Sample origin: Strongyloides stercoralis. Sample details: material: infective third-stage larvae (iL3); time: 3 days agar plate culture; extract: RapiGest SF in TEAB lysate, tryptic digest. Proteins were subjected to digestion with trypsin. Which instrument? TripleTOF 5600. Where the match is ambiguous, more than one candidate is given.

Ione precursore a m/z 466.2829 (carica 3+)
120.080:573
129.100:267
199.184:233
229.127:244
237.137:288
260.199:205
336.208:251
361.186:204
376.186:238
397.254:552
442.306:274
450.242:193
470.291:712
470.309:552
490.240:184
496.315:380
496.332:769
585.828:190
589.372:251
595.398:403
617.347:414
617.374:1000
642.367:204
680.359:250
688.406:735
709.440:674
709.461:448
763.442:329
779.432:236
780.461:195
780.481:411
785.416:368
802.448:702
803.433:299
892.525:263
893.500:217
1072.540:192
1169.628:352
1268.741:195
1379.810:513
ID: KLDLFANVVHIK
Reliability: near certain
Monoisotopic mass: 1395.8238 Da
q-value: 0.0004
Order not shown by the fragments: L2-L4, I11-K12
Fragment annotation: 120.080: imm F, 237.137: int VH, 260.199: y2, 336.208: int VVH, 376.186: int DLF, 397.254: y3, 442.306: a4, 470.291: b4, 496.332: y4, 589.372: a5, 595.398: y5, 617.347: b11-NH3 2+, 617.374: b5, 688.406: b6, 709.440: y6, 763.442: y7-NH3, 780.481: y7, 785.416: b7-NH3, 802.448: b7, 1268.741: y11